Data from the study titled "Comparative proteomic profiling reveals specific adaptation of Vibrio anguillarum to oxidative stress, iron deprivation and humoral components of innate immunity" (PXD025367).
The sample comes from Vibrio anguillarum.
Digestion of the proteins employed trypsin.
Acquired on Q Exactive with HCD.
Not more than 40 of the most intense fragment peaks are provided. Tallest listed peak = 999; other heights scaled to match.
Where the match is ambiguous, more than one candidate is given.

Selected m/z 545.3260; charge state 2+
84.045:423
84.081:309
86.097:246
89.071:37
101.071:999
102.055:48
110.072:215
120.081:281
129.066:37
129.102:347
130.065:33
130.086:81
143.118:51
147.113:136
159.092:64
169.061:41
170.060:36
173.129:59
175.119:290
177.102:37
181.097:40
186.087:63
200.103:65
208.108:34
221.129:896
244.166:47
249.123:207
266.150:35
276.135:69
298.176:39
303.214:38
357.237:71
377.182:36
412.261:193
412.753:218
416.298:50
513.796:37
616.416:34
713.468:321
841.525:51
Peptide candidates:
- TFQPTVLKR 0.99
Precursor error: +3.0 ppm
Share of listed intensity explained: 76%
Source protein: Large ribosomal subunit protein bL34 (rpmH, A0A191W7H9)
Species: Vibrio anguillarum
Precursor neutral mass: 1088.637 Da
Assigned peaks: y1 175.119, y2 303.214, y3 416.298, y5 616.416, y6 713.468, y6 2+ 357.237, y7 841.525, b2 249.123, b3 377.182, y7-H2O 2+ 412.261, y7-NH3 2+ 412.753, a2 221.129, internal FQ 276.135, internal PTV 298.176, immonium Q-NH3 84.045, immonium K-NH3 84.081, immonium L/I 86.097, immonium Q 101.071, immonium F 120.081